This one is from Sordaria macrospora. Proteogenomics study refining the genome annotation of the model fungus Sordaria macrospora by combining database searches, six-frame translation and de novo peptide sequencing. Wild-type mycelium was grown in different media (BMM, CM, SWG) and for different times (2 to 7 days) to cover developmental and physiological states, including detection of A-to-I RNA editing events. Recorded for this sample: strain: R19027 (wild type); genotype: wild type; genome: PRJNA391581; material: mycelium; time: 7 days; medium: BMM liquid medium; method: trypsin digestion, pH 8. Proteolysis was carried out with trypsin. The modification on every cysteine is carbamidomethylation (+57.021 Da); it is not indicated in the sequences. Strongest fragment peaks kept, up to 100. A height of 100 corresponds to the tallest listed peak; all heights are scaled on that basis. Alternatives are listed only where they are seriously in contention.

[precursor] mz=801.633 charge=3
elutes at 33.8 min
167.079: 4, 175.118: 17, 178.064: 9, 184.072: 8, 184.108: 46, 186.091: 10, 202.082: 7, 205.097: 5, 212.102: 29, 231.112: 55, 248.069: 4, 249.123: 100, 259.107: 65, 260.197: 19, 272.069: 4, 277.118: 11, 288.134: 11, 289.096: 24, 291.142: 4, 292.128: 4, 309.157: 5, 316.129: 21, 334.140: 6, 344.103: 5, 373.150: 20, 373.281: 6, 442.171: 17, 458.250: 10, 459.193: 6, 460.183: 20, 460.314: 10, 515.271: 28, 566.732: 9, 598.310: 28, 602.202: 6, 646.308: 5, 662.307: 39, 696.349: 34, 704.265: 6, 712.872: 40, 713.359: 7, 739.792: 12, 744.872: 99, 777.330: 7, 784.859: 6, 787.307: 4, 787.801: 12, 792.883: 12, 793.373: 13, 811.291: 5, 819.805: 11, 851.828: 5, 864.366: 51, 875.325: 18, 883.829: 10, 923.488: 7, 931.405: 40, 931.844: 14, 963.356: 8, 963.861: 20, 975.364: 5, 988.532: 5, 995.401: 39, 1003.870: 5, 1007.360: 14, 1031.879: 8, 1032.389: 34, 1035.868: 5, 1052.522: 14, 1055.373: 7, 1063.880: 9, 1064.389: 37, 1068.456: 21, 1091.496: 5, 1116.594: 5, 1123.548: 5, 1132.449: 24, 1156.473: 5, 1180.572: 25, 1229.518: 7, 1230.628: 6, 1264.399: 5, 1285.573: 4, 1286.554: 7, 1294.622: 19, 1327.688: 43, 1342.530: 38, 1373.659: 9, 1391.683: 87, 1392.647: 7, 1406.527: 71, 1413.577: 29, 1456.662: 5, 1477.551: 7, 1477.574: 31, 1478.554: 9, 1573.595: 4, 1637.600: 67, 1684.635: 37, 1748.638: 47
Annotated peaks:
| m/z | ion |
|---|---|
| 175.12 | y1 |
| 458.25 | y3 |
| 515.27 | y4 |
| 662.31 | y5 |
| 777.33 | y6 |
| 864.37 | y7 |
| 995.40 | y8 |
| 1132.45 | y9 |
| 566.73 | y9^2 |
| 1406.53 | y12 |
| 1477.57 | y13 |
| 1637.60 | y14 |
| 963.36 | y16^2 |
| 1063.88 | y19^2 |
| 277.12 | b2 |
| 334.14 | b3 |
| 598.31 | y5-CH4SO |
| 931.41 | y8-CH4SO |
| 1342.53 | y12-CH4SO |
| 1413.58 | y13-CH4SO |
| 1573.60 | y14-CH4SO |
| 1748.64 | y15-NH3 |
| 1055.37 | y19-NH3^2 |
| 259.11 | b2-H2O |
| 316.13 | b3-H2O |
| 373.15 | b4-H2O |
| 460.18 | b5-H2O |
| 249.12 | a2 |
| 184.07 | int(GGS-H2O) |
| 202.08 | int(GGS) |
| 289.10 | int(CAG) |
Ranked matches:
* EFGGSCQCAGGCHMSDM[+15.9949]GPWR | 99%
Mods: oxidation on M17; Elemental formula: C95H139N31O33S5; Monoisotopic mass: 2401.8755 Da; Explained intensity: 46%; Backbone bonds with an ion: 14 of 20; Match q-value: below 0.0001; From protein: CRAL-TRIO domain-containing protein (SMACR_03703, A0A8S9A4I2); Position in protein: 261-281
Likely co-fragmented peptide: NPPNGAEM[+15.9949]QSTSILK, 2+, precursor 801.89. Ions: b2 212.10, y2 260.20, b3 309.16, y3 373.28, y4 460.31, y8 923.49, y9 1052.52, y12 1294.62, y13 1391.68, b14 1456.66